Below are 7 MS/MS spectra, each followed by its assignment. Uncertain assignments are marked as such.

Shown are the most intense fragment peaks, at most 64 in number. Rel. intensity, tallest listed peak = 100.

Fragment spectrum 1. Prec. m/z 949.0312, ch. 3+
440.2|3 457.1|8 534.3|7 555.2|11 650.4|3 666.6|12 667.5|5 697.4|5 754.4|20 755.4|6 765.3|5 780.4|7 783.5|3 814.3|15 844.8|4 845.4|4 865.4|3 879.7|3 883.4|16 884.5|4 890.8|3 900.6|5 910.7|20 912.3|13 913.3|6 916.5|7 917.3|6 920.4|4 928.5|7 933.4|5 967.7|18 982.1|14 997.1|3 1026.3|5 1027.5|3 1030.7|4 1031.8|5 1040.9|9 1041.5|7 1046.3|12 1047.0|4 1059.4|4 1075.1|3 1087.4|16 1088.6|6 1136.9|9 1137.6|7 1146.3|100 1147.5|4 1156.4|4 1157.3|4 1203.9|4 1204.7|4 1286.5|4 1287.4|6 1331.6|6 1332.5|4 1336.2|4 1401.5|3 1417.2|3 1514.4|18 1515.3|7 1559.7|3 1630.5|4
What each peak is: 534.3 is y4+ | 697.4 is y5+ | 754.4 is y6+ | 883.4 is y7+ | 1087.4 is y9+ | 1331.6 is y11+ | 666.6 is y11++ | 1559.7 is y13+ | 780.4 is y13++ | 844.8 is y14++ | 910.7 is y15++ | 967.7 is y16++ | 1040.9 is y17++ | 1146.3 is y19++ | 555.2 is b5+ | 765.3 is b7+ | 912.3 is b8+ | 1026.3 is b9+ | 1286.5 is b11+ | 1401.5 is b12+ | 1514.4 is b13+ | 982.1 is b17++ | 1046.3 is b18++ | 1075.1 is b19++ | 1336.2 is b23++ | 865.4 is y7-H2O+ | 1136.9 is y19-H2O++ | 814.3 is b8-H3PO4+ | 928.5 is b9-H3PO4+ | 1059.4 is b10-H3PO4+ | 755.4 is y6+ iso1 | 884.5 is y7+ iso1 | 913.3 is b8+ iso1 | 1027.5 is b9+ iso1 | 1088.6 is y9+ iso1 | 1332.5 is y11+ iso1 | 1515.3 is b13+ iso1
Ranked matches:
1. SDS(ph)NAPLFNMEDIDEGFEGYDDER, probability 0.85
2. S(ph)DSNAPLFNMEDIDEGFEGYDDER, probability 0.15
The peaks do not settle the modification site.

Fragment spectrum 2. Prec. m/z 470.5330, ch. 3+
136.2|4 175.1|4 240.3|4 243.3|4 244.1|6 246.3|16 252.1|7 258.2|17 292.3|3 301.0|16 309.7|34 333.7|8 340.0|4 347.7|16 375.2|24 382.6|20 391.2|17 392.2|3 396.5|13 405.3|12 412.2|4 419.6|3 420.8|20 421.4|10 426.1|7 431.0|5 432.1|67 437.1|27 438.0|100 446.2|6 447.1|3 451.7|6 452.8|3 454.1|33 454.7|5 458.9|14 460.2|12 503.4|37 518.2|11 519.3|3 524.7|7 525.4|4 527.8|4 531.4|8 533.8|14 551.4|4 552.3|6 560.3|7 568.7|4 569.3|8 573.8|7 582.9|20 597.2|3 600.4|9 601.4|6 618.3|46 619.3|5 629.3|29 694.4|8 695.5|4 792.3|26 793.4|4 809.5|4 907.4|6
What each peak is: 175.1 is y1+ | 246.3 is y2+ | 375.2 is y3+ | 503.4 is y4+ | 309.7 is y5++ | 391.2 is y6++ | 258.2 is b2+ | 629.3 is b5+ | 792.3 is b6+ | 396.5 is b6++ | 907.4 is b7+ | 454.1 is b7++ | 518.2 is b8++ | 582.9 is b9++ | 527.8 is y9-H3PO4++ | 240.3 is b2-H2O+ | 531.4 is b5-H3PO4+ | 694.4 is b6-H3PO4+ | 347.7 is b6-H3PO4++ | 405.3 is b7-H3PO4++ | 533.8 is b9-H3PO4++ | 569.3 is b10-H3PO4++ | 618.3 is y5+ or b10++ | 438.0 is precursor-H3PO4+++ | 136.2 is immonium Y | 695.5 is b6-H3PO4+ iso1 | 793.4 is b6+ iso1
Ranked matches:
1. RTS(ph)FGYDQEAR, probability 0.95
2. RT(ph)SFGYDQEAR, probability 0.05
The peaks do not settle the modification site.

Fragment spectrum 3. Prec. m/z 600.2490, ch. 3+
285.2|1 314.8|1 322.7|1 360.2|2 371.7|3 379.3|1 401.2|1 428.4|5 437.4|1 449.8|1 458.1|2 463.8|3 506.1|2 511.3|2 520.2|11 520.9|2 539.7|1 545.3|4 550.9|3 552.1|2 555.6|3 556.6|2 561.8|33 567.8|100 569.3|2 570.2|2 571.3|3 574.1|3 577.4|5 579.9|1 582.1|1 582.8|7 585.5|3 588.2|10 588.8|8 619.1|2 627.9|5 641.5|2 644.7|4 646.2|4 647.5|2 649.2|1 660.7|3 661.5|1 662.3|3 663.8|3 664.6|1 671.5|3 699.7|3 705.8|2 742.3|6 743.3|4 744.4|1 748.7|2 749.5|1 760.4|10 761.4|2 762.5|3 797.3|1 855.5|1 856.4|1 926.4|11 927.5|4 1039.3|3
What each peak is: 458.1 is y4+ | 545.3 is y5+ | 646.2 is y6+ | 760.4 is y7+ | 926.4 is b7+ | 463.8 is b7++ | 1039.3 is b8+ | 520.2 is b8++ | 577.4 is b9++ | 627.9 is b10++ | 671.5 is b11++ | 567.8 is precursor-H3PO4+++ | 761.4 is y7+ iso1 | 927.5 is b7+ iso1
Ranked matches:
1. FHFSDYEINTSGSS(ph)K, probability 0.60
2. FHFSDYEINTSGS(ph)SK, probability 0.40
The peaks do not settle the modification site.

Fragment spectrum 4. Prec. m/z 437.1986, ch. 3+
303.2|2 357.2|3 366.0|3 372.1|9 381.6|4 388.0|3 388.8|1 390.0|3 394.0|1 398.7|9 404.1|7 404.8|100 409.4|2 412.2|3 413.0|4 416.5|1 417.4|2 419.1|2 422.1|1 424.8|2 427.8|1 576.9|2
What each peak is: 357.2 is b3+ | 404.8 is precursor-H3PO4+++
Ranked matches:
1. SLRT(ph)S(ph)PVHPR, probability 0.50
2. S(ph)LRTS(ph)PVHPR, probability 0.35
3. something else, probability 0.15
The peaks do not settle the modification site.

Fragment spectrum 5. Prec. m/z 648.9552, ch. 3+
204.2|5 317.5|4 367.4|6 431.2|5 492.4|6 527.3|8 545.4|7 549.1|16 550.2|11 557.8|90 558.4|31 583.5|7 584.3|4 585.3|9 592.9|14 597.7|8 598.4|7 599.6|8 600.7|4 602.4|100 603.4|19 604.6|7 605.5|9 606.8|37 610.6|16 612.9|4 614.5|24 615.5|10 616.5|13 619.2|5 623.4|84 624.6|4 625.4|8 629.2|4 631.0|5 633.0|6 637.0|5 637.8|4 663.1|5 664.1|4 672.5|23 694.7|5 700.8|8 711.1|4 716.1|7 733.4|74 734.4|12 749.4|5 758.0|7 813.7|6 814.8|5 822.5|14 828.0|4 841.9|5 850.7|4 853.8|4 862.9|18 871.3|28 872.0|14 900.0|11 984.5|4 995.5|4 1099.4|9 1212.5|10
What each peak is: 204.2 is y2+ | 431.2 is y4+ | 545.4 is y5+ | 602.4 is y6+ | 733.4 is y7+ | 625.4 is b5+ | 984.5 is b8+ | 1099.4 is b9+ | 1212.5 is b10+ | 606.8 is b10++ | 672.5 is b11++ | 700.8 is b12++ | 758.0 is b13++ | 871.3 is b15++ | 585.3 is y6-NH3+ | 557.8 is b10-H3PO4++ | 597.7 is b10-H2O++ | 623.4 is b11-H3PO4++ | 822.5 is b15-H3PO4++ | 900.0 is b16++ or y16-H2O++ | 616.5 is precursor-H3PO4+++ | 603.4 is y6+ iso1 | 734.4 is y7+ iso1
Ranked matches:
1. KQNSS(ph)PFDDLMGNNLGK, probability 0.70
2. KQNS(ph)SPFDDLMGNNLGK, probability 0.25
The peaks do not settle the modification site.

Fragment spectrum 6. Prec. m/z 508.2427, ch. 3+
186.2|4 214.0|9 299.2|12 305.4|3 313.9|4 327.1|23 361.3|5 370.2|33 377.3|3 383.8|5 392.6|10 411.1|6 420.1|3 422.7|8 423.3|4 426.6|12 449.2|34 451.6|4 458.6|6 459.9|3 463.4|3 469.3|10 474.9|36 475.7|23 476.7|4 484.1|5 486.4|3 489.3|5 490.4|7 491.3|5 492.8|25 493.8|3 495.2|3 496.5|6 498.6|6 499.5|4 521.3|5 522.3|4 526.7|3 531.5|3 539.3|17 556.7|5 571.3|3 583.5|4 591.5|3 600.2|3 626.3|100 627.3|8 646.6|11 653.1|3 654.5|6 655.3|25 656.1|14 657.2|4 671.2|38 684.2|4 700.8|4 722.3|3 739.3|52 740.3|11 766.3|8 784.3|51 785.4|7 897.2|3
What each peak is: 626.3 is y5+ | 739.3 is y6+ | 370.2 is y6++ | 426.6 is y7++ | 655.3 is y12++ | 214.0 is b2+ | 600.2 is b6+ | 671.2 is b7+ | 784.3 is b8+ | 392.6 is b8++ | 449.2 is b9++ | 492.8 is b10++ | 556.7 is b11++ | 656.1 is y13-H3PO4++ | 327.1 is b7-H2O++ | 766.3 is b8-H2O+ | 186.2 is a2+ | 539.3 is y4+ or y10-H2O++ | 627.3 is y5+ iso1 | 740.3 is y6+ iso1 | 785.4 is b8+ iso1
Ranked matches:
1. NVDVGDALISQS(ph)PK, probability 0.99

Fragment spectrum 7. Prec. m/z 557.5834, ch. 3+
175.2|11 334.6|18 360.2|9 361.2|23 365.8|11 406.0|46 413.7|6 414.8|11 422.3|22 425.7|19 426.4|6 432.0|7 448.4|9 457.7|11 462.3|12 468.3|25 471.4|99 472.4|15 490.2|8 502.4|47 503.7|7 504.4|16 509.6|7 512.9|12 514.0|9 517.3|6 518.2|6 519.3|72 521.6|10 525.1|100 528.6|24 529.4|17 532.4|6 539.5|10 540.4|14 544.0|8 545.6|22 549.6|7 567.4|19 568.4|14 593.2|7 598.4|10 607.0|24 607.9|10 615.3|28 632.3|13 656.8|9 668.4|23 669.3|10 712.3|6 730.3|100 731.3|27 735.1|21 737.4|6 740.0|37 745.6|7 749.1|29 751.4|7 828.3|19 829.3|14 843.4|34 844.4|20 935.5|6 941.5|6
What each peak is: 175.2 is y1+ | 361.2 is y2+ | 615.3 is y4+ | 730.3 is y5+ | 365.8 is y5++ | 843.4 is y6+ | 422.3 is y6++ | 502.4 is y7++ | 519.3 is y12+++ | 468.3 is b4+ | 567.4 is b5+ | 668.4 is b6+ | 334.6 is b6++ | 414.8 is b7++ | 941.5 is b8+ | 471.4 is b8++ | 528.6 is b9++ | 749.1 is b12++ | 517.3 is y4-H3PO4+ | 632.3 is y5-H3PO4+ | 712.3 is y5-H2O+ | 406.0 is b7-H2O++ | 462.3 is b8-H2O++ | 607.0 is b11-H3PO4++ | 740.0 is b12-H2O++ | 525.1 is precursor-H3PO4+++ | 669.3 is b6+ iso1 | 731.3 is y5+ iso1 | 844.4 is y6+ iso1
Ranked matches:
1. DRPVVTC(cam)LDS(ph)SWR, probability 0.70
2. DRPVVTC(cam)LDSS(ph)WR, probability 0.25
The peaks do not settle the modification site.

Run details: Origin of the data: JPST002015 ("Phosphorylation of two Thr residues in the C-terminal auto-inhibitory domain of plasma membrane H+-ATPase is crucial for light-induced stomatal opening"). Species: Arabidopsis thaliana. Enzymatic digestion was performed using trypsin. Instrument: LTQ Orbitrap. Fragment tolerance: 0.5 m/z.